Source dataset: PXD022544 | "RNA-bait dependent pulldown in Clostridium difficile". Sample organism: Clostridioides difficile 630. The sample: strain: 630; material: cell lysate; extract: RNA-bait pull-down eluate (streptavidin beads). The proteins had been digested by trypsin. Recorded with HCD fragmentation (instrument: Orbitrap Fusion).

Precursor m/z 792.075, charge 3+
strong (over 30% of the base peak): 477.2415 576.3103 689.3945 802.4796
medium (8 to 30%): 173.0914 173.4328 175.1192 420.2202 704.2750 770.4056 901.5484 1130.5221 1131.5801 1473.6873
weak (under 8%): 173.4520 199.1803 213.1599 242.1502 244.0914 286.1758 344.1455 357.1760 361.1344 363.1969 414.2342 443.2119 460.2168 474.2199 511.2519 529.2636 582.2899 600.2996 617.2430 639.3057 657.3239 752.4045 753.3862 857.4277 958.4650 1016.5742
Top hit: TALQDAGLSTGDIDDVLLVGGSTR, 0.99
Mods: none; Formula: C99H168N28O39; Share of listed intensity explained: 83%; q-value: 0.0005
Labelled peaks: {"173.09": "b2+", "175.12": "y1+", "213.16": "int(VL)", "242.15": "int(LQ)", "244.09": "int(QD)", "286.18": "b3+", "344.15": "int(DID)", "357.18": "int(LQD)", "361.13": "int(STGD)", "363.20": "y3+", "414.23": "b4+", "420.22": "y4+", "443.21": "int(IDDV)", "460.22": "y5-NH3+", "477.24": "y5+", "511.25": "b5-H2O+", "529.26": "b5+", "576.31": "y6+", "582.29": "b6-H2O+", "600.30": "b6+", "639.31": "b7-H2O+", "657.32": "b7+", "689.39": "y7+", "753.39": "b8-NH3+", "770.41": "b8+", "802.48": "y8+", "857.43": "b9+", "901.55": "y9+", "1016.57": "y10+", "1130.52": "b12+"}